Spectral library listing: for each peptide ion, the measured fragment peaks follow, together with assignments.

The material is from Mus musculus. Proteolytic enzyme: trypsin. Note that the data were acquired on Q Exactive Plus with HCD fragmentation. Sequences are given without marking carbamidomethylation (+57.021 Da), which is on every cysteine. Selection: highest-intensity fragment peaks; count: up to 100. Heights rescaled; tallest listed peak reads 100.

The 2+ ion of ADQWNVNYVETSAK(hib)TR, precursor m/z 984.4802
101.0713(24%) (imm(Q))
130.0652(4%)
136.0752(3%) (imm(Y))
139.4011(3%)
141.0655(7%)
152.1064(2%)
158.0916(2%) (y1-NH3+)
159.0765(5%) (a2+)
159.0917(14%) (imm(W))
170.0608(2%)
170.1183(16%)
173.4790(7%)
175.1195(17%) (y1+)
186.1235(5%) (NV-CO internal)
187.0714(16%) (b2+)
187.0885(2%)
187.1446(9%)
197.1293(2%)
204.0977(5%)
214.1189(6%) (NV internal)
244.0932(14%) (DQ internal)
250.1189(3%) (NY-CO internal)
259.1388(3%) (y2-NH3+)
269.1394(3%)
270.1225(5%)
274.1161(2%)
276.1670(8%) (y2+)
278.1136(5%) (NY internal)
284.1015(6%)
287.1479(6%)
296.1980(2%)
297.1221(3%) (b3-H2O+)
298.1167(5%)
301.1305(10%) (WN internal)
302.2142(2%)
315.1300(33%) (b3+)
316.1398(3%)
321.1309(3%)
369.1785(5%)
373.2043(3%)
377.1831(4%) (VNY internal)
395.1292(2%)
400.1955(5%)
411.1784(3%)
412.1630(9%)
429.1845(7%)
430.1774(5%)
438.1786(5%)
456.1927(3%)
473.2142(5%) (a4+)
473.2783(3%) (y3-NH3+)
486.2041(2%)
488.2493(3%)
490.3063(9%) (y3+)
491.2310(3%)
501.2109(9%) (b4+)
507.2701(6%)
511.2299(4%)
525.2057(4%)
527.1938(3%)
528.2536(4%)
544.2157(2%) (DQWN internal)
553.2103(5%)
561.3372(10%) (y4+)
570.2341(6%)
581.2062(3%)
598.2214(9%) (b5-NH3+)
608.2519(2%)
615.2558(8%) (b5+)
625.2853(3%)
643.2803(3%)
648.3725(18%) (y5+)
669.3076(4%)
696.3116(4%) (b6-H2O+)
697.3026(6%) (b6-NH3+)
714.3251(11%) (b6+)
749.2767(2%)
749.4189(34%) (y6+)
811.3398(3%) (b7-NH3+)
860.4500(7%) (y7-H2O+)
861.4387(4%) (y7-NH3+)
878.4598(55%) (y7+)
933.5053(2%)
977.5286(52%) (y8+)
987.5214(4%)
1049.2872(2%)
1140.5961(40%) (y9+)
1210.6073(3%)
1219.6112(3%)
1236.6234(4%) (y10-H2O+)
1237.6089(14%) (y10-NH3+)
1254.6361(100%) (y10+)
1265.5978(3%)
1353.7031(29%) (y11+)
1363.6791(3%)
1450.7301(7%) (y12-NH3+)
1467.7544(36%) (y12+)
1478.7161(3%)
1480.7449(2%)
1653.8279(5%) (y13+)
ID confidence: 90%